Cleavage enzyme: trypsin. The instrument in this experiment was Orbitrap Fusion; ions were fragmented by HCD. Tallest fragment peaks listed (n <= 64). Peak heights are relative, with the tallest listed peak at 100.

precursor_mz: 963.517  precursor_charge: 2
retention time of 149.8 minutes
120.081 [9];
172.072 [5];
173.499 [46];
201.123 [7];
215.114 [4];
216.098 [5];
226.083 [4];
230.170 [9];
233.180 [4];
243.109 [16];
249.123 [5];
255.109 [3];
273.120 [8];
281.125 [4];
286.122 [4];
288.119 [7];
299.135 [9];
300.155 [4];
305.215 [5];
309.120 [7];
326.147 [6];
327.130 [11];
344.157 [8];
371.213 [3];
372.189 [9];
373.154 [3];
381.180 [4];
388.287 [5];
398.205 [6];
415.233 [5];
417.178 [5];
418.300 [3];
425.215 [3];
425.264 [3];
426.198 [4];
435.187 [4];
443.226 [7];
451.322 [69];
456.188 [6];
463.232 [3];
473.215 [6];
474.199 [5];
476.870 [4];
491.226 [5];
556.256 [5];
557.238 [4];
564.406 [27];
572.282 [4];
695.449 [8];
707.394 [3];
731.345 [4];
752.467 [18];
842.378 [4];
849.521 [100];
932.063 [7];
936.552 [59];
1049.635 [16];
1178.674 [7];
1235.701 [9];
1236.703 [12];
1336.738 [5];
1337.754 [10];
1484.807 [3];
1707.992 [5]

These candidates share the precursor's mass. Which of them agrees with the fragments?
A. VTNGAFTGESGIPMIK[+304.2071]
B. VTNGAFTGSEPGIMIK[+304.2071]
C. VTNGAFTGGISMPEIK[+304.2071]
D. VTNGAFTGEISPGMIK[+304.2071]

Choice D (VTNGAFTGEISPGMIK[+304.2071]). Matching b and y ions: 10 for A, 9 for B, 8 for C and 13 for D.

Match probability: 99%
Assignments: {"120.081": "immonium F", "172.072": "int NG", "201.123": "b2", "216.098": "int TN", "243.109": "int NGA", "249.123": "int FT", "255.109": "int TNG-H2O", "273.120": "int TNG", "286.122": "int PGM", "288.119": "int TGE", "300.155": "int GEI", "305.215": "whole tag", "344.157": "int TNGA", "372.189": "b4", "373.154": "int SPGM", "415.233": "a5", "425.215": "b5-H2O", "426.198": "b5-NH3", "435.187": "int FTGE", "443.226": "b5", "451.322": "y1", "564.406": "y2", "572.282": "b6-H2O", "695.449": "y3", "731.345": "b8-NH3", "752.467": "y4", "849.521": "y5", "936.552": "y6", "1049.635": "y7", "1178.674": "y8", "1235.701": "y9", "1236.703": "y9+i", "1336.738": "y10"}